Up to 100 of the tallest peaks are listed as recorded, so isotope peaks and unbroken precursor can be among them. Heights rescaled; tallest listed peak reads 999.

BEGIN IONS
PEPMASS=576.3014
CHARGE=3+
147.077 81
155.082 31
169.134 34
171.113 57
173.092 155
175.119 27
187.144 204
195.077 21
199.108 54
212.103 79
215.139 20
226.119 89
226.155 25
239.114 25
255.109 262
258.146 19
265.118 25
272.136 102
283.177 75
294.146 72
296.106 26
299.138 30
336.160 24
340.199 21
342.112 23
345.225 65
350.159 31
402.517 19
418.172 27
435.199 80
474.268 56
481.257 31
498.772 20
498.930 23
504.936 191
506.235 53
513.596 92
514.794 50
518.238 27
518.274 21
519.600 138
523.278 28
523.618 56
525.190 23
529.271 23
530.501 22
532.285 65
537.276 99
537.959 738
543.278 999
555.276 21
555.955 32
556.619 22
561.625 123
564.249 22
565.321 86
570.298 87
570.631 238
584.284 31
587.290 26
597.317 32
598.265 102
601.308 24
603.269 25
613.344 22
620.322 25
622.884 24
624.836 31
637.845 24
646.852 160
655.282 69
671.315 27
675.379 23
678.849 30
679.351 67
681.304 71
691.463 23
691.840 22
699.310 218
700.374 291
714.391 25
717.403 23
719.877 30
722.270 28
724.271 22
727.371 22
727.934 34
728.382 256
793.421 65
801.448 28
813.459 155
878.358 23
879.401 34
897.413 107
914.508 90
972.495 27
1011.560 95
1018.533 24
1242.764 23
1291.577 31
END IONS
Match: DRYYTPTISRERAV
Probability correct: 0.99
Theoretical neutral mass: 1725.8798 Da | Precursor mass error: +1.5 ppm | Share of listed intensity explained: 47% | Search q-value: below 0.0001 | Order not shown by the fragments: P6-T7, S9-R10, R12-V14
Peak assignments: 171.113: y2-18, 255.109: b2-17, 272.136: b2, 345.225: y3, 350.159: b5^2, 418.172: b3-17, 435.199: b3, 474.268: y4, 514.794: y9^2, 537.959: y13^3, 565.321: y10^2, 570.298: parent-18^3, 570.631: parent-17^3, 584.284: internal RYYT, 598.265: b4, 613.344: y5-17, 637.845: y11-18^2, 646.852: y11^2, 671.315: a5, 681.304: b5-18, 691.840: b11^2, 699.310: b5, 700.374: y6-17, 717.403: y6, 719.877: y12-17^2, 728.382: y12^2, 813.459: y7-17, 879.401: b7-18, 897.413: b7, 914.508: y8-17, 1011.560: y9-17

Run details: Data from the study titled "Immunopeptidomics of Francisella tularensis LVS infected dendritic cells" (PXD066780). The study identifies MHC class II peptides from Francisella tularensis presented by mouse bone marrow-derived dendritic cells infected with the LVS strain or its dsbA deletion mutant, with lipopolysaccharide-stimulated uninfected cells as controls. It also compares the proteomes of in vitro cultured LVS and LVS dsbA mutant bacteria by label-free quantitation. MHC-II (I-Ab) complexes were immunoprecipitated with Y-3P antibody, acid-eluted and cleaned by SCX and C18 solid-phase extraction. Bacterial pellets were lysed in SDC and digested with Lys-C/trypsin. Nano-LC C18 reversed phase with positive-mode HCD DDA on a Q Exactive. The experiment did not involve protease digestion of the sample. Instrument used: Q Exactive.